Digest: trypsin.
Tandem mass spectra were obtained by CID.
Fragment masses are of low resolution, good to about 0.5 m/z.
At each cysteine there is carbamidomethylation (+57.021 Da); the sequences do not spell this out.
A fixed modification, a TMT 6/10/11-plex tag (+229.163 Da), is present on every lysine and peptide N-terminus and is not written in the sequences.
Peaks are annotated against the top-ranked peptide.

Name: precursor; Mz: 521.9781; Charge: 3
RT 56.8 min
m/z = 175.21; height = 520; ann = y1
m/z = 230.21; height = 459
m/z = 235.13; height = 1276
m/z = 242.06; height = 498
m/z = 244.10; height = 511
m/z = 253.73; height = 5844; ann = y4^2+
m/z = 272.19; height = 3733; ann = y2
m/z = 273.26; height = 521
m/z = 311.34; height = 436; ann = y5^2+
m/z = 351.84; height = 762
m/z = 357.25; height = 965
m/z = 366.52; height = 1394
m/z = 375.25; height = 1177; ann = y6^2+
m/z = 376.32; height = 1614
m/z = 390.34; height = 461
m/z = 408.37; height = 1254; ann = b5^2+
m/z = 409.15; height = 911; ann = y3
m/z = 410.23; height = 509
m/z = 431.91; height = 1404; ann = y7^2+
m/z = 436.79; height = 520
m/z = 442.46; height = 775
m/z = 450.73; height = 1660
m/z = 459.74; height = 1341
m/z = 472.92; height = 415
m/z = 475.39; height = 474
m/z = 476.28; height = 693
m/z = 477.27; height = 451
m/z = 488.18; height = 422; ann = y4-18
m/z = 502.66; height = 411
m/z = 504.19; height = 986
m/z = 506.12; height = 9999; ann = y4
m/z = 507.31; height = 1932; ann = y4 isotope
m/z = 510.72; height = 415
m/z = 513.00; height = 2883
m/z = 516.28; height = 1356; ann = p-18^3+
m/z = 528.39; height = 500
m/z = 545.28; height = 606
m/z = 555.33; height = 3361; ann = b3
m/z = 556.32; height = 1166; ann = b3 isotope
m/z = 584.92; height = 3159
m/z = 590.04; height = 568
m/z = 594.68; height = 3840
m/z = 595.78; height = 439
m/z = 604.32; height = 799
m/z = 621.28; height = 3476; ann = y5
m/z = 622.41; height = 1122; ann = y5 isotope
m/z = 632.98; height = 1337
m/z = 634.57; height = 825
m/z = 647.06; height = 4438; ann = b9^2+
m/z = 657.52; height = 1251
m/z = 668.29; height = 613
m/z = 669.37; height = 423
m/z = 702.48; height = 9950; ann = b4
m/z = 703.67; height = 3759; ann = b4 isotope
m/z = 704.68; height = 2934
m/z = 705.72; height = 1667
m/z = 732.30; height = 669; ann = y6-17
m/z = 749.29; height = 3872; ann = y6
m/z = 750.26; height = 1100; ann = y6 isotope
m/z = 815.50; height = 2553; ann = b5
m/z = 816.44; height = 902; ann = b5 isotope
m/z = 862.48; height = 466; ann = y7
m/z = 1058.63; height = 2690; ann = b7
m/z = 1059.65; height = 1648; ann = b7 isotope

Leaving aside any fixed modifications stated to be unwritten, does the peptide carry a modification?
No.

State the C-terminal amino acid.
The residue is arginine (R).

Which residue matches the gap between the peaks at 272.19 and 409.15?
Difference 136.96, in line with histidine (H) (residue mass 137.06).

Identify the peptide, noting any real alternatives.
* VLLFLQDPHPR (high)

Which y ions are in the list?
y1, y2, y3, y4, y5, y6 and y7.

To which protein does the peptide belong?
Importin-5 (IPO5, O00410), residues 404 to 414 (other genes whose proteins hold it: 1).